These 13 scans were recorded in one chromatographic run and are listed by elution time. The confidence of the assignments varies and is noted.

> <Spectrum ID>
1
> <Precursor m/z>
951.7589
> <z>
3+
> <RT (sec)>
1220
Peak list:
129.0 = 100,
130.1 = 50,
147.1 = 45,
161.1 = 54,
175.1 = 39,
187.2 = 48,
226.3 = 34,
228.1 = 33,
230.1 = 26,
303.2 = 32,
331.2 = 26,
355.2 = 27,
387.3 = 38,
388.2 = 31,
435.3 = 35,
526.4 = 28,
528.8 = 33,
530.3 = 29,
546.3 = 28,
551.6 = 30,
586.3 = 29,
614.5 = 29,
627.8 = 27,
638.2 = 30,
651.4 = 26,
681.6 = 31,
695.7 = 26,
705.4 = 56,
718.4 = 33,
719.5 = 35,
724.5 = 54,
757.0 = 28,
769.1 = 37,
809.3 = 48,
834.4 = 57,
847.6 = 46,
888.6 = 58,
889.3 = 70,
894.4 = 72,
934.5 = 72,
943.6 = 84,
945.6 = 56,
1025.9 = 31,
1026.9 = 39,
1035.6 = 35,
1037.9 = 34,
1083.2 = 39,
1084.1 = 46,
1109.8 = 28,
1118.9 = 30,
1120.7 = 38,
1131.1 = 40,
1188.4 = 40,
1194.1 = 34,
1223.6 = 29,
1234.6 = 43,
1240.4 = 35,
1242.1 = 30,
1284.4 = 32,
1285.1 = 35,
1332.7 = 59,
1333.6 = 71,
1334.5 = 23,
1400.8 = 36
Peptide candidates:
#1 TSPSSDINGNSVSDEQDEGVESDDLKK with an M+1 precursor - very likely
Ions assigned:
  147.1 y1
  161.1 a2
  355.2 b4-H2O
  627.8 y17 3+
  681.6 b14 2+
  705.4 y6
  834.4 y7
  847.6 y15 2+
  945.6 p-H2O 3+
  1025.9 y19 2+
  1083.2 y20 2+
  1234.6 y11
  1240.4 y23 2+
  1284.4 y24 2+
  1332.7 y25 2+

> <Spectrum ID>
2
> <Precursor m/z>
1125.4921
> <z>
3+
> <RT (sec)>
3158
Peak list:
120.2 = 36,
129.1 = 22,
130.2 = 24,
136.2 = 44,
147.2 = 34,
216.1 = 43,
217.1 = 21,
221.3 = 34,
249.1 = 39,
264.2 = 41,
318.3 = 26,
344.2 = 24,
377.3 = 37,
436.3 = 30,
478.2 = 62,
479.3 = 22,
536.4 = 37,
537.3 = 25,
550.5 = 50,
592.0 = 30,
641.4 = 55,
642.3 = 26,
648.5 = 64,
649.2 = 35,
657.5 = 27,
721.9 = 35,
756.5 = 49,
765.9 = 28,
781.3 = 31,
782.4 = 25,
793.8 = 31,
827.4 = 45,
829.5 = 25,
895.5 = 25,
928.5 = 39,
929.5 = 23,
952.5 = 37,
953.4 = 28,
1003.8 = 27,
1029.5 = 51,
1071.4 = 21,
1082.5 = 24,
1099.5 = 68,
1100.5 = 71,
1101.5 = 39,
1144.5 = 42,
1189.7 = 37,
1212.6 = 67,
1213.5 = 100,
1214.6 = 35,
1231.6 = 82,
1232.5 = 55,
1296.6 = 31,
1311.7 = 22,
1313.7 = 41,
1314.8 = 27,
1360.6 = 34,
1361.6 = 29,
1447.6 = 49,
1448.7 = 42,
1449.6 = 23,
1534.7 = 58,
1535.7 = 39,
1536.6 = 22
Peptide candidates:
#1 IQGHSEENGFITFSQYSSESDTTADYTTEK with an M+2 precursor - likely
#2 IQGHSEEN[Deamidated]GFITFSQYSSESDTTADYTTEK with an M+1 precursor - long shot
#3 IQGHSEENGFITFSQ[Deamidated]YSSESDTTADYTTEK with an M+1 precursor - long shot
Ions assigned, assuming the first:
  120.2 F immonium
  129.1 y1-H2O
  130.2 y1-NH3
  136.2 Y immonium
  147.2 y1
  377.3 y3
  436.3 b4
  478.2 y4
  479.3 y4 isotope
  550.5 b10 2+
  641.4 y5
  642.3 y5 isotope
  657.5 b12 2+
  756.5 y6
  781.3 b7
  827.4 y7
  829.5 b15-H2O 2+
  895.5 b8
  928.5 y8
  929.5 y8 isotope
  952.5 b9
  953.4 b9 isotope
  1029.5 y9
  1071.4 b19 2+ or a10
  1082.5 b10-NH3
  1099.5 b10
  1144.5 y10
  1212.6 b11
  1231.6 y11
  1232.5 y11 isotope
  1296.6 y23 2+
  1313.7 b12
  1314.8 b12 isotope
  1360.6 y12
  1361.6 y12 isotope
  1447.6 y13
  1448.7 y13 isotope
  1534.7 y14
  1535.7 y14 isotope

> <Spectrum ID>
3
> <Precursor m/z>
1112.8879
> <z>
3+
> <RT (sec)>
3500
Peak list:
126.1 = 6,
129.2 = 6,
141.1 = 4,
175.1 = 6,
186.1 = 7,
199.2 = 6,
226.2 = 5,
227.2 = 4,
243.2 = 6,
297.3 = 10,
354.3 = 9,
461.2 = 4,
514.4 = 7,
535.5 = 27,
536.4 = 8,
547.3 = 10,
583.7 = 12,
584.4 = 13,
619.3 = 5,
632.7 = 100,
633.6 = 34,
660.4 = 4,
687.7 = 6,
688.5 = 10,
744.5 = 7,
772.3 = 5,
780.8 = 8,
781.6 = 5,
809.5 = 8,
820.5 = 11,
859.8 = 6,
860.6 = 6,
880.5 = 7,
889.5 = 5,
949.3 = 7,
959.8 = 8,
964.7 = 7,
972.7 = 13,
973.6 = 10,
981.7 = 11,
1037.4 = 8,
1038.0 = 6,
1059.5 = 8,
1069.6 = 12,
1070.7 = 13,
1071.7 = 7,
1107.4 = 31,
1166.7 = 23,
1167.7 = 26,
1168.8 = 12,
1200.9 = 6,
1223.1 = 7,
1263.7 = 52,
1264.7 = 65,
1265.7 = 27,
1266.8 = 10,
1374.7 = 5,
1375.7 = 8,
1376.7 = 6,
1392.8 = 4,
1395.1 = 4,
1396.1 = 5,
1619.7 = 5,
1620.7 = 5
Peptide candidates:
#1 FPVREDLSDVTDEDTGPAQ[Deamidated]PPPPSKLPGAFR - likely
#2 FPVREDLSDVTDEDTGPAQPPPPSKLPGAFR with an M+1 precursor - long shot
Ions assigned, assuming the first:
  175.1 y1
  535.5 y10 2+
  547.3 y5
  632.7 y12 2+
  660.4 y6
  744.5 b6
  780.8 y15 2+
  809.5 y16 2+
  972.7 y9
  973.6 y9 isotope
  1037.4 b19 2+
  1059.5 b9
  1069.6 y10
  1166.7 y11
  1263.7 y12
  1374.7 b12
  1375.7 y13-NH3
  1376.7 y13-NH3 isotope
  1392.8 y13

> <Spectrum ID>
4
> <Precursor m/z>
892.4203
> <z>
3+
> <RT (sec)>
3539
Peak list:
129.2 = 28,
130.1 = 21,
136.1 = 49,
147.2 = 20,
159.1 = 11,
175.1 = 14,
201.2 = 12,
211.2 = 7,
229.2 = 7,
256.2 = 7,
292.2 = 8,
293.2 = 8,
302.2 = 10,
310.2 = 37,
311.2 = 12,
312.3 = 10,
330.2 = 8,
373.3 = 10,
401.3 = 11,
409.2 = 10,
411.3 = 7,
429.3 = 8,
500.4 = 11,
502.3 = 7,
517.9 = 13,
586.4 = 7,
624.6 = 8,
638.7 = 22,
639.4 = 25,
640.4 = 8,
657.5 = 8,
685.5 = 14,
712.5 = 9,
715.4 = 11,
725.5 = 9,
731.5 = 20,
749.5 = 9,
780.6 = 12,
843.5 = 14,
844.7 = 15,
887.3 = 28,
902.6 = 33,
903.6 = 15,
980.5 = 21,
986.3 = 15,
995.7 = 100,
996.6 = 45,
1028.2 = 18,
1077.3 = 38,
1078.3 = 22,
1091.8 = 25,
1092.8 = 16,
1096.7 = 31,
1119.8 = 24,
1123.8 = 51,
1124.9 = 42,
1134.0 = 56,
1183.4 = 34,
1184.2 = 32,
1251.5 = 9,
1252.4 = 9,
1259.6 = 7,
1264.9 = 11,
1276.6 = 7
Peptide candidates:
#1 YDRGREGAEIEPWEDADYLVYK with an M+1 precursor - near certain
Ions assigned:
  129.2 y1-H2O
  136.1 Y immonium
  147.2 y1
  159.1 W immonium
  292.2 y2-H2O
  293.2 y2-NH3
  310.2 y2
  409.2 y3
  517.9 b9 2+
  638.7 b11 2+
  685.5 y5
  780.6 b13 2+
  887.3 b8-H2O
  902.6 b15 2+
  986.3 y8 or b17-H2O 2+
  995.7 b17 2+
  1077.3 b18 2+
  1183.4 b20 2+
  1259.6 b11-NH3
  1264.9 b21 2+
  1276.6 b11

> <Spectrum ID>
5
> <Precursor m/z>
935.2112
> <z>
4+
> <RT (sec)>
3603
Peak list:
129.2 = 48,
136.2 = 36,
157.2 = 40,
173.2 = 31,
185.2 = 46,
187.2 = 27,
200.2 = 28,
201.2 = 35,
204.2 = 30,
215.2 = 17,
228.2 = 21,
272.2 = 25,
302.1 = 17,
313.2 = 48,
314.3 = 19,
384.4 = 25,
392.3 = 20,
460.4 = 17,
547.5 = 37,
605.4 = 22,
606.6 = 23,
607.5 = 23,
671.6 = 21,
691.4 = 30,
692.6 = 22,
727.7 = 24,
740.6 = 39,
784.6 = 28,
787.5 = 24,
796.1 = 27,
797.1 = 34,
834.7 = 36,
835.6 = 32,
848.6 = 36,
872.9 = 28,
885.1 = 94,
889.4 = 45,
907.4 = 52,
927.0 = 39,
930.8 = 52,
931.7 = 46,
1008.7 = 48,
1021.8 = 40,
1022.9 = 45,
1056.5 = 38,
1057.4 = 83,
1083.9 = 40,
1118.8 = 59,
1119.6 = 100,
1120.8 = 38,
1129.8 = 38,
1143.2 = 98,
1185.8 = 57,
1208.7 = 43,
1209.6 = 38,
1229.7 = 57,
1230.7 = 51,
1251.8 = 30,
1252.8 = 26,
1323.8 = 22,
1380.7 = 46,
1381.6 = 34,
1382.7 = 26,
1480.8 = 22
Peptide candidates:
#1 LAQAWFNSHRELLESNFTLVGDDGTN[Deamidated]KEATSTGK - toss-up
#2 LAQAWFNSHRELLESNFTLVGDDGTNKEATSTGK with an M+1 precursor - long shot
Ions assigned, assuming the first:
  129.2 y1-H2O
  157.2 a2
  185.2 b2
  187.2 y2-NH3
  204.2 y2
  313.2 b3
  384.4 b4
  392.3 y4
  605.4 y12 2+
  606.6 b10 2+
  691.4 y14 2+
  727.7 b12 2+
  930.8 p-H2O 4+
  1021.8 y20 2+
  1022.9 b17 2+
  1129.8 b19 2+
  1143.2 y22 2+
  1480.8 y15

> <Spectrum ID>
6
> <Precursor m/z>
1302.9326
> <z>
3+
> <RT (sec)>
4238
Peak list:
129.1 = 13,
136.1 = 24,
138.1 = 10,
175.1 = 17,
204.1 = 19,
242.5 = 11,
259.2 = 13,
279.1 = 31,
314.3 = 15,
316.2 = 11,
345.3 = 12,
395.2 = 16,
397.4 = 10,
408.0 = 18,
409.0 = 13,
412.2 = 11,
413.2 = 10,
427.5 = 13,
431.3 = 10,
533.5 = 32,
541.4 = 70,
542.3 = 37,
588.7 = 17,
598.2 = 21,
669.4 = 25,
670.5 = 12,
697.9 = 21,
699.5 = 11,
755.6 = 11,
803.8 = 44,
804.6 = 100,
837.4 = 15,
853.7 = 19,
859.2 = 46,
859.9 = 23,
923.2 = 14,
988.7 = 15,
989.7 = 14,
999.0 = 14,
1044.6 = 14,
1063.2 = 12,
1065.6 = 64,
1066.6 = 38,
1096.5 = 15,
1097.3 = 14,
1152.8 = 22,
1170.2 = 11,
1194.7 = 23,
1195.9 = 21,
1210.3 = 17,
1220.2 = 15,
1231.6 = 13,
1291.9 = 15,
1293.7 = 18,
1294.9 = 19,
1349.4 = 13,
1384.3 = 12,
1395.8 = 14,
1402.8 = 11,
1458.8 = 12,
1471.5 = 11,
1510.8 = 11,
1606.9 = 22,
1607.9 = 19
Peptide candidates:
#1 YDEEGGGEEDQDYDLSQLQQPDTVEPDAIKPVGIR with an M+1 precursor - very likely
Ions assigned:
  175.1 y1
  279.1 b2
  345.3 y3
  408.0 b3
  427.5 y8 2+
  533.5 y10 2+
  541.4 y5
  669.4 y6
  670.5 y6 isotope
  697.9 y13 2+
  755.6 y14 2+
  803.8 y15 2+
  837.4 b8
  853.7 y8
  923.2 y17-H2O 2+
  988.7 y18 2+
  1065.6 y10
  1066.6 y10 isotope
  1096.5 y20 2+
  1152.8 y21 2+
  1194.7 y11
  1210.3 y22 2+
  1291.9 y23 2+
  1293.7 y12
  1349.4 y24 2+
  1606.9 y15
  1607.9 y15 isotope

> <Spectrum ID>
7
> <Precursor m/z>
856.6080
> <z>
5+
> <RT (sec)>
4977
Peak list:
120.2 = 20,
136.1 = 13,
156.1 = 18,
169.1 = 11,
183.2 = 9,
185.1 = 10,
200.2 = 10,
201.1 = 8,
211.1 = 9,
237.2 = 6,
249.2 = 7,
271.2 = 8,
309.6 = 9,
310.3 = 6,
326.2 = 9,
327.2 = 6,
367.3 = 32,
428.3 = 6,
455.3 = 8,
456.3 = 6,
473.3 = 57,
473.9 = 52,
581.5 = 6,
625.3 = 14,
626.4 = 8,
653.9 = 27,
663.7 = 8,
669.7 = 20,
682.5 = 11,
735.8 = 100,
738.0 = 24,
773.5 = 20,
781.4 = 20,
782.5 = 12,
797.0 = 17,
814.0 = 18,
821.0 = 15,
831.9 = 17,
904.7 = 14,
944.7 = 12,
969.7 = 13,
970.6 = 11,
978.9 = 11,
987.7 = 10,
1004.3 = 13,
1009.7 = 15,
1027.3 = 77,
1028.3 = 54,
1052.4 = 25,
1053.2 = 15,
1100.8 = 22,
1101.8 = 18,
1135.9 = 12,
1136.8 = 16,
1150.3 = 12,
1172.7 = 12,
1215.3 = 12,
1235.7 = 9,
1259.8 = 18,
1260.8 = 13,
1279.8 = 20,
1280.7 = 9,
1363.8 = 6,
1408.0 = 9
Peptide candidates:
#1 YLQTIVQ[Deamidated]HHLEPTTFEDFAAQVFSPAPYHHFPADADH with an M+1 precursor - likely
#2 YLQ[Deamidated]TIVQHHLEPTTFEDFAAQVFSPAPYHHFPADADH with an M+1 precursor - long shot
#3 YLQTIVQHHLEPTTFEDFAAQVFSPAPYHHFPADADH with an M+2 precursor - long shot
Ions assigned, assuming the first:
  120.2 F immonium
  156.1 y1
  249.2 a2
  271.2 y2
  310.3 b5 2+
  455.3 y8 2+
  625.3 y6
  653.9 y11 2+
  669.7 y18 3+
  682.5 b11 2+
  738.0 y13 2+
  781.4 b13 2+ or y14 2+
  831.9 b14 2+
  1004.3 y18 2+
  1027.3 b17 2+
  1136.8 b19 2+
  1363.8 b11

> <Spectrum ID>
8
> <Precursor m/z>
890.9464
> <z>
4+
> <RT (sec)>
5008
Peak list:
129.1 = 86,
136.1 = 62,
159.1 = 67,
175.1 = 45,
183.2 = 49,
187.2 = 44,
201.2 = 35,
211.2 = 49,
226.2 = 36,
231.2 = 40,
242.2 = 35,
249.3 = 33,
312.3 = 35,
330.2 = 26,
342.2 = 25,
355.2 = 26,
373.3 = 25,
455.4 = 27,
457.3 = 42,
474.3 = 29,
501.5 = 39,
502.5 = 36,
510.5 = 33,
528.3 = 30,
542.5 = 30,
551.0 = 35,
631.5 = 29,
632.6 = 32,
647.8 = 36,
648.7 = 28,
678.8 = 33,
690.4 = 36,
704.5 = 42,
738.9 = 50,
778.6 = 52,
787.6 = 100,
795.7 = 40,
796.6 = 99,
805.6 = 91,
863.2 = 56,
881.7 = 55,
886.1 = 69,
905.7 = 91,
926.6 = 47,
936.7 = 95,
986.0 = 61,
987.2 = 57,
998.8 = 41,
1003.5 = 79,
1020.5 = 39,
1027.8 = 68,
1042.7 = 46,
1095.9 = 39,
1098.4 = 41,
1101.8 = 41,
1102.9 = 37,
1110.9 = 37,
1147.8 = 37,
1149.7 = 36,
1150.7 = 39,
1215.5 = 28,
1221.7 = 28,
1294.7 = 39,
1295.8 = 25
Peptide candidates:
#1 QAGPSAHQENPMLDLVFTVDDPVAWHAMNLKK with an M+1 precursor - very likely
Ions assigned:
  129.1 y1-H2O or b3 2+
  159.1 W immonium
  704.5 y6
  738.9 b14 2+
  795.7 b15 2+
  936.7 y16 2+
  986.0 y17 2+
  1020.5 b10
  1042.7 y18 2+
  1098.4 y9
  1294.7 y11
  1295.8 y11 isotope

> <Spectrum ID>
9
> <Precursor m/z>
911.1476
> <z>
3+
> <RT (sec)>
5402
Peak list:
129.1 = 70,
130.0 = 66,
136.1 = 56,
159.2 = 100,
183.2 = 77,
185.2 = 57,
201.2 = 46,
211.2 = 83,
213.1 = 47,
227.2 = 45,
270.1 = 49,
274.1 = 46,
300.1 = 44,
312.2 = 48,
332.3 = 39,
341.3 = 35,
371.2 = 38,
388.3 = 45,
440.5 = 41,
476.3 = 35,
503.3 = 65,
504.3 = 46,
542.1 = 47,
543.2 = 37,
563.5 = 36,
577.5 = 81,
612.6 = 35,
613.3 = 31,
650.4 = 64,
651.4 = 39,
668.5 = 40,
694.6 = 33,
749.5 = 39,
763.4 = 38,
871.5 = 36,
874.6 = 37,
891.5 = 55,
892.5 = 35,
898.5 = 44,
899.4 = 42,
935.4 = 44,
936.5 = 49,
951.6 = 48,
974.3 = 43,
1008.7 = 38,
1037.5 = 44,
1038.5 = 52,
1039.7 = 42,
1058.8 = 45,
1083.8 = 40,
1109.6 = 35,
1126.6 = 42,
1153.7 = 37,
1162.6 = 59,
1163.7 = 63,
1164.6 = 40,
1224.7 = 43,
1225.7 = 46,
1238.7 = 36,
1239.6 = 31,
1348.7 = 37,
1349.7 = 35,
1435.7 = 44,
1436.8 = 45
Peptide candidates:
#1 WSPVRPLVFAAASGEGDVQLFDLQK with an M+1 precursor - near certain
Ions assigned:
  129.1 y1-H2O
  159.2 W immonium
  274.1 b2
  371.2 b3
  388.3 y3
  503.3 y4
  577.5 b10 2+
  650.4 y5
  763.4 y6
  891.5 y7
  892.5 y7 isotope
  898.5 y17 2+
  1153.7 b10
  1162.6 y10
  1224.7 b11
  1348.7 y12
  1349.7 y12 isotope
  1435.7 y13
  1436.8 y13 isotope

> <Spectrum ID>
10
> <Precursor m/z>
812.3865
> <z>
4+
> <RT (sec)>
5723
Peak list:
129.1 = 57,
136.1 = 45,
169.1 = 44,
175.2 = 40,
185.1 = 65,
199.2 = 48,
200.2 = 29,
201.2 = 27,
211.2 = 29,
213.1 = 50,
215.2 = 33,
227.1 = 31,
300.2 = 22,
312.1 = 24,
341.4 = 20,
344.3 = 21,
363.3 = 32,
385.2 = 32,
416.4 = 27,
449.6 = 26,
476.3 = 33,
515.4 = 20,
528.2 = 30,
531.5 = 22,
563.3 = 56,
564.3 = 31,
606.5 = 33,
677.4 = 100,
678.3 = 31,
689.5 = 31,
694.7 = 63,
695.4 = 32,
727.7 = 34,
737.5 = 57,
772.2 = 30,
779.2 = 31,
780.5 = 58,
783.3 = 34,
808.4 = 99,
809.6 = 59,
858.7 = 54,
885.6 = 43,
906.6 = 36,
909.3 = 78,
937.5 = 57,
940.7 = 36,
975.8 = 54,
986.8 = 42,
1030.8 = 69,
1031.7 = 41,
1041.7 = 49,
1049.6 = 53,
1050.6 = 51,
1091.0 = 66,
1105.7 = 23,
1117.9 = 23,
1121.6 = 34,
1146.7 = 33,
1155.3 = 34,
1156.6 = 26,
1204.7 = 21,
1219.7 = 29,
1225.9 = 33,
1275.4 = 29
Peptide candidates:
#1 VPDSLDDVEVVQHRFESLDQEMNSLMGR with an M+1 precursor - very likely
Ions assigned:
  169.1 a2
  175.2 y1
  312.1 b3
  363.3 y3
  476.3 y4
  563.3 y5
  677.4 y6
  678.3 y6 isotope
  689.5 b18 3+
  808.4 y7
  809.6 y7 isotope
  937.5 y8
  975.8 y16 2+
  1049.6 y27 3+
  1091.0 b19 2+
  1155.3 b20 2+
  1219.7 b21 2+

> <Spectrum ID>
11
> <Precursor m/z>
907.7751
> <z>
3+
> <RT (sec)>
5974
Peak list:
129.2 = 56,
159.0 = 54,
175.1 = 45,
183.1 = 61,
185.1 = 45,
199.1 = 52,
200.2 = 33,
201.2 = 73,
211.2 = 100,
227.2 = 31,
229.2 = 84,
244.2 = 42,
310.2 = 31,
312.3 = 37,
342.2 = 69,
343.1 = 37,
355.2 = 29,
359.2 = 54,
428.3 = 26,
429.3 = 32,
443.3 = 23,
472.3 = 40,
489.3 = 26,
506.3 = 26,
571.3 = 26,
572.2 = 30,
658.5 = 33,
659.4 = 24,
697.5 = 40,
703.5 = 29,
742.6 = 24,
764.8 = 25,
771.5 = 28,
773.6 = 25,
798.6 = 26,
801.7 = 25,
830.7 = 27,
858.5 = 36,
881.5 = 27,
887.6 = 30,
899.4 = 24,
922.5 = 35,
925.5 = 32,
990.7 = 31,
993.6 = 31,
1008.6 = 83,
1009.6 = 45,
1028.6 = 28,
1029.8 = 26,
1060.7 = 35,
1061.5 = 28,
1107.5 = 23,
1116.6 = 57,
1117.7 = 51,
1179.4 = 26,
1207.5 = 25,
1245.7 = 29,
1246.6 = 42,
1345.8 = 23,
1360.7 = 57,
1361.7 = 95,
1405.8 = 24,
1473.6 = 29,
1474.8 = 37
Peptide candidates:
#1 SGTDQITNMLIHETWASSIEALM[Oxidation]R with an M+1 precursor - very likely
Ions assigned:
  159.0 W immonium
  175.1 y1
  489.3 b5 or y4-NH3
  506.3 y4
  703.5 b7
  764.8 y13-H2O 2+
  771.5 b14 2+
  773.6 y13 2+
  830.7 y14 2+
  922.5 y8
  993.6 y9
  1116.6 y19 2+
  1179.4 y10

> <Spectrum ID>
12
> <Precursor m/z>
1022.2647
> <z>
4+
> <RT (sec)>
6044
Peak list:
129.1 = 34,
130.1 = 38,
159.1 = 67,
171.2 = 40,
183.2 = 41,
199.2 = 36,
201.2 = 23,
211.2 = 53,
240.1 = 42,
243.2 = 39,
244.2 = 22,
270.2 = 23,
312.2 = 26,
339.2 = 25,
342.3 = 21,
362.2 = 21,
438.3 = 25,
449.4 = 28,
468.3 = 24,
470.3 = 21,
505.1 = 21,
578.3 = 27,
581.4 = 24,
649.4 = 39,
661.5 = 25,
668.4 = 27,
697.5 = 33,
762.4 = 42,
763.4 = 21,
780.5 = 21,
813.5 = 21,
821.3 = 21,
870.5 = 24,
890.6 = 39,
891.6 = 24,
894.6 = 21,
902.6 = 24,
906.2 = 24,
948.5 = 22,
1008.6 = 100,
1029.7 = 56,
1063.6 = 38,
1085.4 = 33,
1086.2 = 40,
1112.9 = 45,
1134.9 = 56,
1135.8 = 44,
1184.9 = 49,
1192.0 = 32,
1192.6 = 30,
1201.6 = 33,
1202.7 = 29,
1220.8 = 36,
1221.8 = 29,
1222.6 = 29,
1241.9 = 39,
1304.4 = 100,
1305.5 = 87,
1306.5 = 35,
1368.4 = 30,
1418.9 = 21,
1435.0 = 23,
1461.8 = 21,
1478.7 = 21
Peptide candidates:
#1 LEVQSYDLDWTGAPAAVVIGGETHGVSLESLQLAESTGGK with an M+1 precursor - very likely
Ions assigned:
  129.1 y1-H2O
  159.1 W immonium
  243.2 b2
  342.3 b3
  362.2 y4
  449.4 y5
  470.3 b4
  578.3 y6
  649.4 y7
  762.4 y8
  763.4 y8 isotope
  890.6 y9
  891.6 y9 isotope
  948.5 b8
  1008.6 y31 3+
  1063.6 b9
  1085.4 y22 2+
  1184.9 y24 2+
  1304.4 y27 2+
  1368.4 y29 2+
  1418.9 y30 2+
  1461.8 b13-NH3
  1478.7 b13

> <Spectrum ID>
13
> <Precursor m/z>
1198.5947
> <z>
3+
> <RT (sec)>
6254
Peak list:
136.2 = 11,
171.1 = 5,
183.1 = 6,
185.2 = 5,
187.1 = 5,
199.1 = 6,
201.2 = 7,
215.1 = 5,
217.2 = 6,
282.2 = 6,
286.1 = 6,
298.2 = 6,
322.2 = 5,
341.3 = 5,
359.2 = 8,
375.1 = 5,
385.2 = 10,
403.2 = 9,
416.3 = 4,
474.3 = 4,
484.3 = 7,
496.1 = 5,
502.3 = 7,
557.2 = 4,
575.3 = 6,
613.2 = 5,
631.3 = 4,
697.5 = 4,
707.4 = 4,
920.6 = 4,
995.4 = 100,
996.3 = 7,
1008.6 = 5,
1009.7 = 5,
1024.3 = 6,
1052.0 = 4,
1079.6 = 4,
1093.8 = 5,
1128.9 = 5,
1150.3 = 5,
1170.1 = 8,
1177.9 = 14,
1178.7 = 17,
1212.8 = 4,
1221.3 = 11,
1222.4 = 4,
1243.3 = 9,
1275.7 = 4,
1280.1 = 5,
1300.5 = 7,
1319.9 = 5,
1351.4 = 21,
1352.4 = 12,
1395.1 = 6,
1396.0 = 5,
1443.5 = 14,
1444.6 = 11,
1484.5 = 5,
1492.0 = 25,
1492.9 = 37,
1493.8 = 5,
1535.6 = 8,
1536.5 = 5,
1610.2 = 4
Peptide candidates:
#1 TSSTFSPPSPYSPPNSRPLSSPLDELASLFNSGR with an M+1 precursor - very likely
Ions assigned:
  136.2 Y immonium
  171.1 b2-H2O
  215.1 y2-NH3
  217.2 y4 2+
  359.2 b4-H2O
  403.2 b8 2+
  416.3 y4-NH3
  1177.9 y22 2+
  1221.3 y23 2+
  1351.4 y25 2+
  1443.5 y27 2+
  1492.0 y28 2+
  1535.6 y29 2+

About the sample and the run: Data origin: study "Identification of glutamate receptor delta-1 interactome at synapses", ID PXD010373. Biological source: Mus musculus. The study maps proteins that bind the glutamate receptor delta-1 (GluD1) at developing synapses, to explain how it organises inhibitory synapses. GluD1 was immunoprecipitated from synaptic membrane fractions of postnatal day 15 mouse brains in three independent replicates, each compared with a control pull-down using total rabbit IgG. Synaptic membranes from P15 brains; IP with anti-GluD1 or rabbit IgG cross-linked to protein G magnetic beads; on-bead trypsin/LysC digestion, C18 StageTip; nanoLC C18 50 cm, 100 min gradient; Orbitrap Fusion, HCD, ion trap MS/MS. Conditions of this sample: strain: Swiss; material: brain synaptic membrane fraction; time: postnatal day 15; extract: immunoprecipitation, on-bead tryptic digest. Peptides were produced with trypsin as the protease. Fragmentation: HCD; instrument: Orbitrap Fusion Lumos. Expect fragment mass errors of up to 0.5 m/z.